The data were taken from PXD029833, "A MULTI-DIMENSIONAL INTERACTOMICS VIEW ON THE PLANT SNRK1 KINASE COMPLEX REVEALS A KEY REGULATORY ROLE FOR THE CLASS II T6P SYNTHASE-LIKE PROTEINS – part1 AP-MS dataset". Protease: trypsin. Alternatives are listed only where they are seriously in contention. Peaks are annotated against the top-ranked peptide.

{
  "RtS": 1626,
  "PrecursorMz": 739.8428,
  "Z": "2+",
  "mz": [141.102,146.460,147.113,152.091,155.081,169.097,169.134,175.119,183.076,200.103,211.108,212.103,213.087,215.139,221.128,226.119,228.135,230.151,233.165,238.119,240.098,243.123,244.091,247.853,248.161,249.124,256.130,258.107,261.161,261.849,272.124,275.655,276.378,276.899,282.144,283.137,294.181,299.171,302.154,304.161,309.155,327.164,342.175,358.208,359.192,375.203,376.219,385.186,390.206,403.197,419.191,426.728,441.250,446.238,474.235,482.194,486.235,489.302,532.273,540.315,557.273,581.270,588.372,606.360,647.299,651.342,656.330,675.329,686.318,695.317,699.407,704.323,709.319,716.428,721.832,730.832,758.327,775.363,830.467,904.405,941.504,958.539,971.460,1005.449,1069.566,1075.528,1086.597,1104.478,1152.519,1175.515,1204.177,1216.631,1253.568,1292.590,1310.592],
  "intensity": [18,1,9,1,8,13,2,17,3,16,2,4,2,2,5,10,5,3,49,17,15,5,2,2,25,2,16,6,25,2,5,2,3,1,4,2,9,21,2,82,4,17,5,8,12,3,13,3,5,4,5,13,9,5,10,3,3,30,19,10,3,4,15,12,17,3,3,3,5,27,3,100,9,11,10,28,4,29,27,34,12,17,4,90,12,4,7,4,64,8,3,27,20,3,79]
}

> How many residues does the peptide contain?
It has 13 residues.

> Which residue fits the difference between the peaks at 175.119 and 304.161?
The gap equals 129.042 and corresponds to glutamate (E), which has a residue mass of 129.043.

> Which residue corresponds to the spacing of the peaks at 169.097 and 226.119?
The match is glycine (G): gap 57.022, residue mass 57.021.

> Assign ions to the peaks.
175.119,y1 +R
304.161,y2 +E
419.191,y3 +D
532.273,y4 +L
647.299,y5 +D
775.363,y6 +Q
904.405,y7 +E
1005.449,y8 +T
1152.519,y9 +F
1253.568,y10 +T
1310.592,y11 +G
169.097,b2 +AP
226.119,b3 +G
327.164,b4 +T
474.235,b5 +F
704.323,b7 +TE
1175.515,b11
758.327,y6-NH3
1292.590,y11-H2O
695.317,y12-H2O++
309.155,b4-H2O
557.273,b6-H2O
686.318,b7-H2O
141.102,a2
299.171,a4
446.238,a5
730.832,precursor-H2O++
155.081,PG internal
221.128,TF-CO internal
238.119,PGT-H2O internal
240.098,EQ-H2O internal
244.091,QD internal
249.124,TF internal
256.130,PGT internal
258.107,EQ internal
403.197,PGTF internal

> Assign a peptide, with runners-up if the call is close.
1. APGTFTEQDLDER [confident, 99%]
Probable co-eluting peptide: FLEQQNQVLQTK, 2+, precursor 738.40. Ions: y1 147.113, y2 248.161, b2 261.161, y3 376.219, y4 489.302, y5 588.372, y6 716.428, y9 1086.597